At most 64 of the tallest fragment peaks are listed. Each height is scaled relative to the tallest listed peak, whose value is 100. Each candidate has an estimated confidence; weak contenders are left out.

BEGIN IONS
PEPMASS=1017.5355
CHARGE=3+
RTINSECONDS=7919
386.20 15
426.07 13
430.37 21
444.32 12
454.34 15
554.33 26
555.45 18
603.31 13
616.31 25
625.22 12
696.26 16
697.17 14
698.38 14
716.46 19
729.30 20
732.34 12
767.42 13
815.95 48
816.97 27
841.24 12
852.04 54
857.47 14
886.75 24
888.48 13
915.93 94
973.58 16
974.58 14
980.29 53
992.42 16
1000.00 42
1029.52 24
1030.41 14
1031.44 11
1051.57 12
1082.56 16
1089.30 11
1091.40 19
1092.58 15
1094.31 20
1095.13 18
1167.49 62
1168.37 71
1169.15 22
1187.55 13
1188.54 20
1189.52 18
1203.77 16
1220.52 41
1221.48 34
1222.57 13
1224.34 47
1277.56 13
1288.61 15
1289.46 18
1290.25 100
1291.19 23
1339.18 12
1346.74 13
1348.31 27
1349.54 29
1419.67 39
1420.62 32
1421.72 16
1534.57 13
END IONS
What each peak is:
y27++ 1290.25
y21++ 915.93
y25++ 1168.37
y19++ 852.04
y22++ 980.29
y13 or y26++ 1224.34
b11 1220.52
b14 1419.67
b11 M+1 1221.48
b14 M+1 1420.62
y6 554.33
b7 716.46
b10 1091.40
b9 992.42
y8 696.26
b10 M+1 1092.58
b27-H2O++ 1288.61
y4 386.20
y17 1534.57
b6 603.31
b12 1277.56
y9 767.42
y28++ 1346.74
y7 625.22
y16++ 732.34
Assignment: TGSLIMIFEVEGAAPAAAPAKQ(+0.98)EAAAPAPAAK
Reliability: 80%
Other contenders: nothing close
Measured neutral mass: 3049.585 Da

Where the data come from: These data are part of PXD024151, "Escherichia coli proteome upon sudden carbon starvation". Source organism: Escherichia coli. Experimental condition: material: cells. Digestion of the proteins employed trypsin. The spectra come from LTQ Orbitrap Elite, and fragmentation was by CID. Low-resolution MS/MS; allow 0.5 m/z on fragment masses.